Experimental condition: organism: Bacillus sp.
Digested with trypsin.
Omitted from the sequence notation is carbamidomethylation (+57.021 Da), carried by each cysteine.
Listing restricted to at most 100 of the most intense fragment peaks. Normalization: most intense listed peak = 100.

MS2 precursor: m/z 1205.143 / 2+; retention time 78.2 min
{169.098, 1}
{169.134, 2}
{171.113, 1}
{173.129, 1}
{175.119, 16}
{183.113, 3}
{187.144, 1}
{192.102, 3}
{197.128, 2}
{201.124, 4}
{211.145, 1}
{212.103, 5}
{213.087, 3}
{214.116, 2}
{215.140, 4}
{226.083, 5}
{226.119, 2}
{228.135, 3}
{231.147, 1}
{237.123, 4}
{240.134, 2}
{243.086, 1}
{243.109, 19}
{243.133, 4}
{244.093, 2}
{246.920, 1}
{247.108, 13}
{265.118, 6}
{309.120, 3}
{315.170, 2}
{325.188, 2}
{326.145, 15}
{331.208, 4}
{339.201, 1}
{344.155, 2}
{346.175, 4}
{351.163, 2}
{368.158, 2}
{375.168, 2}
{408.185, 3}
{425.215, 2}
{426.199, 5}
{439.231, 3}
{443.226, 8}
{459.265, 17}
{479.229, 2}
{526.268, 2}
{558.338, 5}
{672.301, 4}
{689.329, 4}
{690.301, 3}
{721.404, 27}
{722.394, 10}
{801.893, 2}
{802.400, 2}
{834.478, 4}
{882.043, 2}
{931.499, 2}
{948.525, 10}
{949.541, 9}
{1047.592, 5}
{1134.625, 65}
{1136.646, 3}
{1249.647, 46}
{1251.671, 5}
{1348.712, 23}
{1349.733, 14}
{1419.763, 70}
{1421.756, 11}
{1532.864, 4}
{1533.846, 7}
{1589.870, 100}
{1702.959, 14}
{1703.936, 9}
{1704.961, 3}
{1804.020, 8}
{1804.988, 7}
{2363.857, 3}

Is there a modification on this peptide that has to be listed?
No, nothing to report.

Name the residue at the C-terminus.
Residue: arginine (R).

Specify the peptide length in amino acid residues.
Number of residues: 22.

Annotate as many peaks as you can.
mz,ion
1589.870,y15
1419.763,y13
1134.625,y10
1249.647,y11
721.404,y6
1348.712,y12
243.109,int(NQ)
459.265,y4
175.119,y1
326.145,int(NQT-H2O)
1702.959,y16
247.108,b2-H2O
948.525,y8
443.226,int(TVNQ)
1804.020,y17
265.118,b2
558.338,y5
1047.592,y9
331.208,y3
1532.864,y14
201.124,int(TV)
346.175,b3-H2O
215.140,int(TI)
237.123,a2
834.478,y7
689.329,b6-H2O
228.135,int(NI)
690.301,b6-NH3
183.113,int(TV-H2O)
197.128,int(TI-H2O)
802.400,b7-H2O
931.499,y8-NH3
344.155,int(NQT)
214.116,int(VN)
173.129,int(TV-CO)
187.144,int(TI-CO)
171.113,int(IG)

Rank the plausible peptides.
YTVNQTIGLAVDSVNIYVQGVR (prob. 0.99)